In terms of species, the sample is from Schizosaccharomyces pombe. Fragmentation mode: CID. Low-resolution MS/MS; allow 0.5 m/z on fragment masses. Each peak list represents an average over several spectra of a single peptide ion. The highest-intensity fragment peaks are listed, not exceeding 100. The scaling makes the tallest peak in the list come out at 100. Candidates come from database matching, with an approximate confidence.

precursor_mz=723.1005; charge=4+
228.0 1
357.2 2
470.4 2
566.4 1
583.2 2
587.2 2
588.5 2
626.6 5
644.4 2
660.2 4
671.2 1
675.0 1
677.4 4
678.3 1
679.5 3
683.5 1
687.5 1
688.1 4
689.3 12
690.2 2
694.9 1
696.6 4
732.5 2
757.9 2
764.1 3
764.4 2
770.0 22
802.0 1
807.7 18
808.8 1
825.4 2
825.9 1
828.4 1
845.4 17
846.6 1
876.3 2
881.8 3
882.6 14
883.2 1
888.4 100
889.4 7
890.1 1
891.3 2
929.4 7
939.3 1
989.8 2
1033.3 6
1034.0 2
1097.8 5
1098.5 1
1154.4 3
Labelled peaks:
- y15^3, 626.6
- y16^2, 989.8
- y16^3, 660.2
- y17^2, 1033.3
- y17^3, 689.3
- y18^2, 1097.8
- y19^2, 1154.4
- y19^3, 770.0
- y21^3, 845.4
- y22^3, 888.4
- b3, 357.2
- b5, 583.2
- b6, 696.6
- b6-NH3, 679.5
- y20^3 or y13-H2O^2, 807.7
Interpretation: NIELLLESTDEFHYEQGNLGFHQR 0.99
Mods: none
Formula: C128H189N35O42
Matched intensity: 70%
Bond coverage: 7 of 23
Protein's organism: Schizosaccharomyces pombe
Stretches of unproven order: N1-I2, D10-R24